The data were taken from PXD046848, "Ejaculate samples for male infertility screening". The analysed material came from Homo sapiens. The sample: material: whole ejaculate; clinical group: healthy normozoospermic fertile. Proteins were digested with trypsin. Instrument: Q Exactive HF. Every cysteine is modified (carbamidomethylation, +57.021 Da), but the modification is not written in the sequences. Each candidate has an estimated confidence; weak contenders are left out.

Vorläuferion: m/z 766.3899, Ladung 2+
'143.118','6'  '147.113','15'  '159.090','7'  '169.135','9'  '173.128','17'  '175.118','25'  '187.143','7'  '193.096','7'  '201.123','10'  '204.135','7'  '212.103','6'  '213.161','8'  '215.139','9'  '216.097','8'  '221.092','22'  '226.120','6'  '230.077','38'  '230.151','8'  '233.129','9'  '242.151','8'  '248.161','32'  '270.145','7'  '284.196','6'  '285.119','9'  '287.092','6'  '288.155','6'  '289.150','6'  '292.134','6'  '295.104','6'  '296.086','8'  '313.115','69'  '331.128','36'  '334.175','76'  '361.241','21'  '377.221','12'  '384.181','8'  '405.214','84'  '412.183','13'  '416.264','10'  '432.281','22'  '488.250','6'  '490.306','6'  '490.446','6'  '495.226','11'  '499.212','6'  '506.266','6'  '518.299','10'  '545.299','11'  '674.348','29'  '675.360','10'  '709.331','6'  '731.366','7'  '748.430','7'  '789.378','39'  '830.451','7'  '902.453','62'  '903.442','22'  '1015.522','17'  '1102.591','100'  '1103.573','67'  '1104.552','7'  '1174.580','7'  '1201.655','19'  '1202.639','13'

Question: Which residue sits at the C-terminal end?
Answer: R (arginine).

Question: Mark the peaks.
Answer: y1 +R = 175.118; y3 +QL = 416.264; y4 +E = 545.299; y5 +E = 674.348; y6 +D = 789.378; y7 +I = 902.453; y8 +I = 1015.522; y9 +S = 1102.591; y10 +V = 1201.655; b2 +DN = 230.077; b3 +T = 331.128; b3-H2O = 313.115; b4-H2O = 412.183; b5-H2O = 499.212; internal TV-CO = 173.128; internal TV = 201.123; internal NT = 216.097; internal QL = 242.151; internal TVS-H2O = 270.145; internal TVS = 288.155

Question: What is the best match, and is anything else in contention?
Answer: DNTVSIIDEEQLR
Probability: 90%

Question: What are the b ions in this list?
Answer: b2 and b3.